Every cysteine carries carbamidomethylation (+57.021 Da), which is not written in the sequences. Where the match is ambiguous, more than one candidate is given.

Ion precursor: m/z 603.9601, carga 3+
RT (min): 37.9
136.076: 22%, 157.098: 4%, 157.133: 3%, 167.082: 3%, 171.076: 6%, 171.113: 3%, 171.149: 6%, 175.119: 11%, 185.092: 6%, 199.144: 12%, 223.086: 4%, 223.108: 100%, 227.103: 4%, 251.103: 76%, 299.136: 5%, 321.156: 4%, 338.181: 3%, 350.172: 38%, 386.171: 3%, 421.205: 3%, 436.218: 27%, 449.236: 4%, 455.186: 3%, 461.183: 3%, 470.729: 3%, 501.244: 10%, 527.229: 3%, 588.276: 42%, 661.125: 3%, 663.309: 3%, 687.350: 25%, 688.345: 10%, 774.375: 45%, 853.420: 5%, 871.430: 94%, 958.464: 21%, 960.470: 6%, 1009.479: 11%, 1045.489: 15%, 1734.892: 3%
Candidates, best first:
#1 SYVVAGSTSSPSVSYYR, probability 99%
Modifications: none | Formula: C80H120N20O28 | Calculated mass: 1808.8581 Da | Explained intensity: 89% | Bond coverage: 12 of 16 | From protein: Phosphoinositide 3-kinase regulatory subunit 4 (PIK3R4, Q99570) | Protein positions: 1276-1292 | Species: Homo sapiens | Observed mass: 1808.858 Da | Residues whose order the peaks leave open: S1-Y2, A5-T8
Explained peaks: {"a(2)": 223.108, "y(7)": 871.430, "b(2)": 251.103, "y(6)": 774.375, "y(4)": 588.276, "b(3)": 350.172, "y(7)^2": 436.218, "y(5)": 687.350, "Y immonium": 136.076, "y(8)": 958.464, "y(9)": 1045.489, "VV internal": 199.144, "y(1)": 175.119, "y(3)": 501.244, "SP internal": 185.092, "VV-28 internal": 171.149, "y(7)-18": 853.420, "b(4)": 449.236, "y(2)-17": 321.156, "SP-28 internal": 157.098, "VA internal": 171.113, "y(2)": 338.181, "SP-18 internal": 167.082, "y(8)-18^2": 470.729}

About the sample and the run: The sample under study is from Homo sapiens. For digestion, trypsin was used. How were the ions fragmented? By HCD.